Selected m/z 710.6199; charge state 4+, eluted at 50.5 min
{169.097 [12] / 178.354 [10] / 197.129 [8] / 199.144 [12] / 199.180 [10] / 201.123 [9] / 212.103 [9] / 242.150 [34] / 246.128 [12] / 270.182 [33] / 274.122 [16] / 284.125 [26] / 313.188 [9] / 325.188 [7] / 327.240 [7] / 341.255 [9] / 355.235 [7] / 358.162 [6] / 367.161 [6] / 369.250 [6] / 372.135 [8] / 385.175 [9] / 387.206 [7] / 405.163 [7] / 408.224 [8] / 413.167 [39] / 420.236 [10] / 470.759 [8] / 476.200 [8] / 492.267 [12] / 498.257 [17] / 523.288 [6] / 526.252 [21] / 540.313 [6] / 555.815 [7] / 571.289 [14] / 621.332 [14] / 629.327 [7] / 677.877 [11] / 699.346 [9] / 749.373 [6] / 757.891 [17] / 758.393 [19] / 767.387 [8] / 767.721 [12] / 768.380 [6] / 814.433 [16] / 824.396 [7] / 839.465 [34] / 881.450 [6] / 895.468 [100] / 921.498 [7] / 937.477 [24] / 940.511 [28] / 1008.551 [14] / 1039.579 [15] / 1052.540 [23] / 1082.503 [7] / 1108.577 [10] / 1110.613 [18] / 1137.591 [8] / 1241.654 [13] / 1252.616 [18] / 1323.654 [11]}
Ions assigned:
- 201.123: y2-17
- 242.150: b3
- 327.240: a4
- 355.235: b4
- 369.250: internal ALIA
- 372.135: internal PNC[Carbamidomethyl]
- 387.206: internal IIC[Carbamidomethyl]
- 405.163: internal C[Carbamidomethyl]LM
- 420.236: y7(2+)
- 470.759: y8(2+)
- 476.200: internal C[Carbamidomethyl]LMA
- 492.267: y4
- 523.288: b6-17
- 540.313: b6
- 555.815: y10(2+)
- 621.332: y11(2+)
- 629.327: y5
- 677.877: y12(2+)
- 749.373: y13-17(2+)
- 757.891: y13(2+)
- 758.393: y13(2+) 13C
- 767.387: y20(3+)
- 767.721: y20(3+) 13C
- 814.433: y14(2+)
- 839.465: y7
- 921.498: y16(2+)
- 940.511: y8
- 1039.579: y9
- 1082.503: b11-17
- 1110.613: y10
- 1241.654: y11
Ranked matches:
1) GALIANPNC[Carbamidomethyl]STIIC[Carbamidomethyl]LMAVTPLHHHAK 99%
Modifications: carbamidomethylation on C9 and carbamidomethylation on C14; Elemental formula: C123H203N37O34S3; Precursor mass error: +1.7 ppm; Backbone bonds with an ion: 14 of 25; Precursor neutral mass: 2838.450 Da

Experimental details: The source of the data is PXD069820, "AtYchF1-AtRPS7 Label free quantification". Species: Arabidopsis thaliana. Label-free proteomics of Arabidopsis seedlings overexpressing AtYchF1 or AtRPS7 in their respective knockdown mutant backgrounds. Lines expressing interaction-deficient mutant forms are included to assess the functional significance of the YchF1–RPS7 interaction, with Columbia wild type as a control. Recorded for this sample: material: whole seedlings; time: 11 days old. The protease here was trypsin. Peptides were fragmented with HCD and the spectra were recorded on Orbitrap Fusion Lumos.